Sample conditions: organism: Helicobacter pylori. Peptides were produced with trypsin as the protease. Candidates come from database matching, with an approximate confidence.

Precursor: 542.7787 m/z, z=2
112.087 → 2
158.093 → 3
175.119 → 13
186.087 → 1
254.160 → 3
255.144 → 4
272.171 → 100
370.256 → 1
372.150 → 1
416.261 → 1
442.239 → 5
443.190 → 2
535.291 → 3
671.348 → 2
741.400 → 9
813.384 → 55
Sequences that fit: {"[+57.0215]-GAADAVRDPR": 0.70}
Measured neutral mass: 1083.543 Da
Peak assignments:
175.119: y1
272.171: y2
186.087: b2
372.150: b4
443.190: b5
813.384: b8
254.160: y2-H2O
255.144: y2-NH3
158.093: a2
442.239: int(DAVR)
112.087: imm(R-NH3)